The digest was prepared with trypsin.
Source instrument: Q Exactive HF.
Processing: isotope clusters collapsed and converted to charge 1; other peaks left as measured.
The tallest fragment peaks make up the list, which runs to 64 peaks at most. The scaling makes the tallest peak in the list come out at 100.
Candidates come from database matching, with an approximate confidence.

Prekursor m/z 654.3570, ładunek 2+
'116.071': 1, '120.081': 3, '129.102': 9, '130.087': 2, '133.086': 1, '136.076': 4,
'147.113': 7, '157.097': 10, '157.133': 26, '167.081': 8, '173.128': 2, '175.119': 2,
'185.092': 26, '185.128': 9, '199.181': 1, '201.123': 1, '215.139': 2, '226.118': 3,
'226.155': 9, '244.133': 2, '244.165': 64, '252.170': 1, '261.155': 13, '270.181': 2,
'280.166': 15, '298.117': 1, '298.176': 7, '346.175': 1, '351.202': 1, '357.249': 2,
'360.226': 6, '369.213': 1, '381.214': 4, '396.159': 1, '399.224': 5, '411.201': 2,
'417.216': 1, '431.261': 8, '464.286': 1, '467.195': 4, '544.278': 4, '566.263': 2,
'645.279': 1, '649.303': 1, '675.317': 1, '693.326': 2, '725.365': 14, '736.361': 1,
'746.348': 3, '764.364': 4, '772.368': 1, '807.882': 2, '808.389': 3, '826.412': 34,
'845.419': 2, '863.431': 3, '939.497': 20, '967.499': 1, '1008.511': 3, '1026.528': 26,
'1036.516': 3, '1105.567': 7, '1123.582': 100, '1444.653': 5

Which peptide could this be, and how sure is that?
ALPSITYMAVNK
Match probability: 0.99

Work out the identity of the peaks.
147.11 y1, 261.16 y2, 360.23 y3, 431.26 y4, 725.37 y6, 826.41 y7, 939.50 y8, 1026.53 y9, 1123.58 y10, 185.13 b2, 369.21 b4, 129.10 y1-H2O, 130.09 y1-NH3, 1008.51 y9-H2O, 1105.57 y10-H2O, 351.20 b4-H2O, 464.29 b5-H2O, 157.13 a2, 157.10 int(PS-CO), 167.08 int(PS-H2O), 173.13 int(SI-CO), 185.09 int(PS), 201.12 int(SI), 215.14 int(IT), 280.17 int(LPS-H2O), 298.18 int(LPS), 396.16 int(TYM), 399.22 int(PSIT), 467.20 int(TYMA), 693.33 int(PSITYM), 136.08 Y immonium